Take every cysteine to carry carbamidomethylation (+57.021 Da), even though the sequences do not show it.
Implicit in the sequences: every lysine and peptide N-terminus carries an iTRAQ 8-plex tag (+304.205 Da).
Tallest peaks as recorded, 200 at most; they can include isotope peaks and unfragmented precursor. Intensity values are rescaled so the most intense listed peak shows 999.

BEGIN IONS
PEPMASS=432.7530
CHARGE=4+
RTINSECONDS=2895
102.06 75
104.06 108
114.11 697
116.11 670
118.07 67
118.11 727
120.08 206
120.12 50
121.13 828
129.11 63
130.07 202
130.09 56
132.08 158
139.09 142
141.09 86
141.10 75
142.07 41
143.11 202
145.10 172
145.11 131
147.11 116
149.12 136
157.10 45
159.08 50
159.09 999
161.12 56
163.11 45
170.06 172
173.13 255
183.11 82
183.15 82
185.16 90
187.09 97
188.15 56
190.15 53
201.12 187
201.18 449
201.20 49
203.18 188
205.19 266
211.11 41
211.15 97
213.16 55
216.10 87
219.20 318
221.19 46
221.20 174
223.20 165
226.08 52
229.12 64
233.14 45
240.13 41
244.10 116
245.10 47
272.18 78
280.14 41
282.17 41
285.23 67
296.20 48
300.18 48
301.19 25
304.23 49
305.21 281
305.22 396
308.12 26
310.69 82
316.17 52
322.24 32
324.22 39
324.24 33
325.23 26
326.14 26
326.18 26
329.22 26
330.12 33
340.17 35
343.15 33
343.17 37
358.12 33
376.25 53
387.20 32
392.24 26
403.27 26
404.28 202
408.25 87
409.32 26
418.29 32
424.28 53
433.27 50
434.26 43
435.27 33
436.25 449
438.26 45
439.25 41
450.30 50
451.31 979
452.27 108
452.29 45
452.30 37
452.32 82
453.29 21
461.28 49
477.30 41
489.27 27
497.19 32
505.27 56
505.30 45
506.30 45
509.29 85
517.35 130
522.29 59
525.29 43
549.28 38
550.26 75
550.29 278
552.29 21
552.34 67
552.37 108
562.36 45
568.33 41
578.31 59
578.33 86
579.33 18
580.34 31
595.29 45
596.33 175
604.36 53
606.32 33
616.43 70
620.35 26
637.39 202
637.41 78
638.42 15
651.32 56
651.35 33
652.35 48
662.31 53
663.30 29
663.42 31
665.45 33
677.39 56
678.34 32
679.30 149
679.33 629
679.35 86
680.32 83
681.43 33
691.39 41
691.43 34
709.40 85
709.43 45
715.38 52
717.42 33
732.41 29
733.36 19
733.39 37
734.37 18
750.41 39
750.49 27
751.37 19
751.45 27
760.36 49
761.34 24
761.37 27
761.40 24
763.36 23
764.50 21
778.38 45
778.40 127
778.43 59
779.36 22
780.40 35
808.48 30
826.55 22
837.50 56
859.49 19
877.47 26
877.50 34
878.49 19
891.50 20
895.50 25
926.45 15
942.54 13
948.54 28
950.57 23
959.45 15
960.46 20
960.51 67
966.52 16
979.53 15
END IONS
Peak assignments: y(1) = 451.31, y(2) = 637.39, y(3) = 750.49, y(4) = 837.50, y(5) = 950.57, b(1) = 436.25, b(2) = 550.29, b(3) = 679.33, b(4) = 778.40, b(5) = 891.50, b(3)-NH3 = 662.31, b(6)-H2O = 960.51, a(1) = 408.25, a(2) = 522.29, a(3) = 651.35, a(4) = 750.41, internal NEV = 343.15, immonium W = 159.09, reporter = 114.11, reporter = 116.11, reporter = 118.11
Candidate sequences:
* MNEVISLWK, probability 99%
Modified residues: only the fixed ones | Molecular formula: C65[13C]14H130N18[15N]2O20S | Matched intensity: 34% | Protein match: Spectrin alpha, non-erythrocytic 1 (SPTAN1, A0ABI8AFI9) | Location: 653-661 | Protein's organism: Felis catus | Precursor neutral mass: 1726.983 Da | Order not fixed by the main ion series: none

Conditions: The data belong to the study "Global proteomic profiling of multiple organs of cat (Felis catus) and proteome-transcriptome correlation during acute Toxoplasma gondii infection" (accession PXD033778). The specimen is from Felis catus. Experimental condition: time: 7 days post-infection. The proteins underwent trypsin digestion. The spectra were recorded on TripleTOF 5600.